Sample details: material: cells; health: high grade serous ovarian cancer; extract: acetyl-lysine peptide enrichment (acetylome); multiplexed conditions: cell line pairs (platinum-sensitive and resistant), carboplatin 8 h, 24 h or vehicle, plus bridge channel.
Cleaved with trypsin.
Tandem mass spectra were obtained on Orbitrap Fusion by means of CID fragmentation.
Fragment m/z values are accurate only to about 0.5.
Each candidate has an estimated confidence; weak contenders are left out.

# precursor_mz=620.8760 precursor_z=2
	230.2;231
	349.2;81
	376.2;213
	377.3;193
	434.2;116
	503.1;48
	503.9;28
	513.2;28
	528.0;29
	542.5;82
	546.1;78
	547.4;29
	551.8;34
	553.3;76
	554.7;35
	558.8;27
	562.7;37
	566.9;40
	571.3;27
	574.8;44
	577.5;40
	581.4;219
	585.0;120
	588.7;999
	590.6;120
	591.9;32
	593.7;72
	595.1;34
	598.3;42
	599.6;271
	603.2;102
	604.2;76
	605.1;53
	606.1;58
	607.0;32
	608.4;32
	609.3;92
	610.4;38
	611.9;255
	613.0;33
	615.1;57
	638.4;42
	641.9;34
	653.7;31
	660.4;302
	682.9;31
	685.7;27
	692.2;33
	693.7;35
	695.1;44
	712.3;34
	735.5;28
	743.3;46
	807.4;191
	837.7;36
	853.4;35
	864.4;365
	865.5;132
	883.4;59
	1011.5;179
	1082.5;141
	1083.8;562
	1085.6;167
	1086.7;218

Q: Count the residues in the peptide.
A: Peptide length = 7 residues.

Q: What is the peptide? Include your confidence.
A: (+229.16)-FGFGGK(+42.01)K(+229.16) (0.99)

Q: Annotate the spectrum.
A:
- 349.2: a1
- 376.2: y1
- 434.2: b2
- 553.3: a3
- 581.4: b3
- 603.2: y3
- 611.9: p-H2O^2+
- 638.4: b4
- 660.4: y4
- 807.4: y5
- 864.4: y6

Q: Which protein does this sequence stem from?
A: Probable rRNA-processing protein EBP2 (EBNA1BP2, Q99848), residues 248 to 254.

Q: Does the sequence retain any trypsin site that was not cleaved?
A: None.

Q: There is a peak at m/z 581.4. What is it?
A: The m/z 581.4 peak is b3, meaning the first 3 residues (FGF), charge 1+.